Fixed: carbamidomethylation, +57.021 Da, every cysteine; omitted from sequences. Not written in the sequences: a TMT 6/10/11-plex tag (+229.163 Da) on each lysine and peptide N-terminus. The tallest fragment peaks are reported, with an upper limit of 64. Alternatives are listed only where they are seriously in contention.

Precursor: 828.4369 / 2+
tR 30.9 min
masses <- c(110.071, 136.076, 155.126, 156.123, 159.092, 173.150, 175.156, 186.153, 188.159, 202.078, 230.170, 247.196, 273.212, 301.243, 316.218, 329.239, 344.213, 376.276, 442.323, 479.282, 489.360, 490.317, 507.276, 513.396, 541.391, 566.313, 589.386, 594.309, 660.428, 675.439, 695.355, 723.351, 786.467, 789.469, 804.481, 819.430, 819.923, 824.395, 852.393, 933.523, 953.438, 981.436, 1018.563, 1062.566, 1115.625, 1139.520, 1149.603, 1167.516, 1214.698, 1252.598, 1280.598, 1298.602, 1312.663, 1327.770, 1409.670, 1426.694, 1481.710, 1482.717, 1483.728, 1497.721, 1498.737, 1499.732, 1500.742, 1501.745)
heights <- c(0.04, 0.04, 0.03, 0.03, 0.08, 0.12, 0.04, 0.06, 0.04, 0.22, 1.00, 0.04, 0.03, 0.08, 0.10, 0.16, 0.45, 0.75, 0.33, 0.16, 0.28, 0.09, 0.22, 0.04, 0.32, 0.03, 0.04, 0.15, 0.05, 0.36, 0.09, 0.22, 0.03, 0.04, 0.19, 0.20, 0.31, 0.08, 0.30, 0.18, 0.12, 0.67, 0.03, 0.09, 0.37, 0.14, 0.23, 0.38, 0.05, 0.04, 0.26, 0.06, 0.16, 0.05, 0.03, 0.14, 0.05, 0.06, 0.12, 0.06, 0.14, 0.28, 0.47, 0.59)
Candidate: NYSEEEWIK (prob. 99%)
Modified residues: only the fixed ones
Calculated mass: 1654.8608 Da
Explained intensity: 63%
Bonds covered: 8 of 8
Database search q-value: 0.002
Precursor neutral mass: 1654.859 Da
Assignments:
mz,ion
376.276,y1
489.360,y2
675.439,y3
804.481,y4
933.523,y5
1062.566,y6
1149.603,y7
1312.663,y8
344.213,b1
507.276,b2
594.309,b3
723.351,b4
852.393,b5
981.436,b6
1167.516,b7
1280.598,b8
786.467,y4-18
316.218,a1
479.282,a2
566.313,a3
695.355,a4
824.395,a5
953.438,a6
1139.520,a7
1252.598,a8
819.430,prec-18^2+
819.923,prec-17^2+
136.076,Imm-Y
159.092,Imm-W
230.170,tag ion

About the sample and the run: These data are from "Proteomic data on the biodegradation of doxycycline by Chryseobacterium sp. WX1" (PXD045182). Organism(s): Chryseobacterium sp. P567. Sample details: strain: WX1; material: cells; time: 24 h; medium: doxycycline degradation medium. Digestion: trypsin. Which instrument and fragmentation? Orbitrap Exploris 480 and HCD.